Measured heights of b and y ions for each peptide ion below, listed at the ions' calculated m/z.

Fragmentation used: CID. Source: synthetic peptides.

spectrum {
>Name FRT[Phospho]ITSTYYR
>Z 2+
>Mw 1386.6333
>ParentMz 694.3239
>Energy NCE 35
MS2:
903.4570|999 (y7)
790.3730|729 (y6)
304.1768|320 (b2)
501.2456|300 (y3)
485.1908|290 (b3)
602.2933|240 (y4)
620.7897|200 (y9(2+))
689.3253|150 (y5)
1213.5289|110 (b9)
338.1823|100 (y2)
1084.4711|70 (y8)
598.2749|60 (b4)
1050.4656|60 (b8)
607.2681|50 (b9(2+))
395.6901|40 (y6(2+))
452.2322|40 (y7(2+))
542.7392|40 (y8(2+))
444.2048|30 (b7(2+))
525.7365|30 (b8(2+))
786.3546|30 (b6)
887.4023|30 (b7)
1240.5721|30 (y9)
345.1663|20 (y5(2+))
350.1649|20 (b5(2+))
699.3226|20 (b5)
}

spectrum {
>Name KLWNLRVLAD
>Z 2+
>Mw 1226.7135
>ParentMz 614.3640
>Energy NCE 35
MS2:
986.5418|999 (y8)
547.8453|823 (b9(2+))
1099.6259|594 (y9)
512.3267|580 (b8(2+))
800.4625|364 (y7)
573.3355|230 (y5)
686.4196|162 (y6)
811.4937|108 (b6)
455.7847|95 (b7(2+))
910.5621|81 (b7)
242.1863|67 (b2)
550.3166|67 (y9(2+))
1023.6462|67 (b8)
428.2656|54 (b3)
655.3926|54 (b5)
205.0819|40 (y2)
542.3085|40 (b4)
406.2505|27 (b6(2+))
417.2344|27 (y4)
493.7745|27 (y8(2+))
318.1660|13 (y3)
}

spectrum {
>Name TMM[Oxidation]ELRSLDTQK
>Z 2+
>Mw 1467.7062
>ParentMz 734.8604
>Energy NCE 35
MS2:
1093.5016|999 (b9)
376.2191|768 (y3)
618.8163|230 (y10(2+))
691.3621|230 (y6)
1322.6079|230 (b11)
491.2460|154 (y4)
547.2545|154 (b9(2+))
778.3586|154 (b6)
960.5472|154 (y8)
978.4747|154 (b8)
1194.5493|154 (b10)
604.3301|77 (y5)
661.8076|77 (b11(2+))
}

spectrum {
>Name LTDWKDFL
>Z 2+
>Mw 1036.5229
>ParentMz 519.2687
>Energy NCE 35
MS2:
823.3985|999 (y6)
215.1390|280 (b2)
906.4356|240 (b7)
708.3715|180 (y5)
924.4462|140 (y7)
453.7214|90 (b7(2+))
462.7267|60 (y7(2+))
330.1660|50 (b3)
759.3672|50 (b6)
279.1703|40 (y2)
412.2029|30 (y6(2+))
354.6894|20 (y5(2+))
644.3402|20 (b5)
}

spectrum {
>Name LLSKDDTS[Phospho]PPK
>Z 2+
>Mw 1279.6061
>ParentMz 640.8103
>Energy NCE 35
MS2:
341.2183|999 (y3)
527.7263|460 (y9(2+))
609.2643|430 (y5)
672.3563|300 (b6)
1054.4452|220 (y9)
839.3182|180 (y7)
584.2683|170 (y10(2+))
244.1656|130 (y2)
557.3293|90 (b5)
940.4023|90 (b8)
724.2913|80 (y6)
227.1754|70 (b2)
519.2312|70 (b9(2+))
773.4039|70 (b7)
314.2074|60 (b3)
508.2167|60 (y4)
967.4132|60 (y8)
442.3024|50 (b4)
567.7576|50 (b10(2+))
484.2102|40 (y8(2+))
1037.4551|30 (b9)
420.1628|20 (y7(2+))
}

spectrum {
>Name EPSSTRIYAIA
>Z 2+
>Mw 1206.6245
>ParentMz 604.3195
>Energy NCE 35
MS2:
559.7957|999 (b10(2+))
203.1390|163 (y2)
503.2536|163 (b9(2+))
274.1761|122 (y3)
1005.5000|122 (b9)
437.2395|102 (y4)
934.4629|82 (b8)
550.3235|41 (y5)
706.4246|41 (y6)
771.3995|41 (b7)
807.4723|41 (y7)
}

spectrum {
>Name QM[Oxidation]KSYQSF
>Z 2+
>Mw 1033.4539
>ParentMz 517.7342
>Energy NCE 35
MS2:
253.1183|999 (y2)
435.1947|555 (b7(2+))
166.0863|444 (y1)
491.2282|444 (b4)
759.3672|222 (y6)
782.3502|222 (b6)
381.1768|111 (y3)
}